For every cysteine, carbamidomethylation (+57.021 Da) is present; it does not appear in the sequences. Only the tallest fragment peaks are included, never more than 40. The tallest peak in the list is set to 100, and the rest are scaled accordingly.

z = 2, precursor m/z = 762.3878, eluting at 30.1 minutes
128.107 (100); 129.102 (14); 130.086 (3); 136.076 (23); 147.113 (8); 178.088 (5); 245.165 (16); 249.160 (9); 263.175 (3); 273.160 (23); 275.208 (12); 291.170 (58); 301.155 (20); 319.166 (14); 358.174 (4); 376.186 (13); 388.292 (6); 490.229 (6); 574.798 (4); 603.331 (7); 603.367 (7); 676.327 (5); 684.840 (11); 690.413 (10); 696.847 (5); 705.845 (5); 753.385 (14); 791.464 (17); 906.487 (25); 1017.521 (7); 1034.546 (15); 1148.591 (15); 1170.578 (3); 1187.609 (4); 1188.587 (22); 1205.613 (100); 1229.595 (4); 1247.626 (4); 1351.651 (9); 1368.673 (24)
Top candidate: [+42.0106]-IYGNQDTSSQLKK (prob. 99%)
Modifications: acetylation on the N-terminus; Elemental formula: C65H106N18O24; Monoisotopic mass: 1522.7627 Da; Matched intensity: 86%; From protein: Inter-alpha-trypsin inhibitor heavy chain H2 (ITIH2, P19823)
Ion assignments:
128.107 (100) = a1+; 129.102 (14) = y1-H2O+; 130.086 (3) = y1-NH3+; 136.076 (23) = Imm-Y; 147.113 (8) = y1+; 178.088 (5) = ?; 245.165 (16) = ?; 249.160 (9) = ?; 263.175 (3) = ?; 273.160 (23) = ?; 275.208 (12) = y2+; 291.170 (58) = a2+; 301.155 (20) = b2-H2O+; 319.166 (14) = b2+; 358.174 (4) = b3-H2O+; 376.186 (13) = b3+; 388.292 (6) = y3+; 490.229 (6) = b4+; 574.798 (4) = y10++; 603.331 (7) = ?; 603.367 (7) = ?; 676.327 (5) = y12-NH3++; 684.840 (11) = y12++; 690.413 (10) = y6+; 696.847 (5) = ?; 705.845 (5) = ?; 753.385 (14) = precursor-H2O++; 791.464 (17) = y7+; 906.487 (25) = y8+; 1017.521 (7) = y9-NH3+; 1034.546 (15) = y9+; 1148.591 (15) = y10+; 1170.578 (3) = ?; 1187.609 (4) = y11-H2O+; 1188.587 (22) = y11-NH3+; 1205.613 (100) = y11+; 1229.595 (4) = ?; 1247.626 (4) = ?; 1351.651 (9) = y12-NH3+; 1368.673 (24) = y12+

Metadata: Material from Homo sapiens was analysed. The peptides come from proteins digested with trypsin. Fragmentation used: HCD.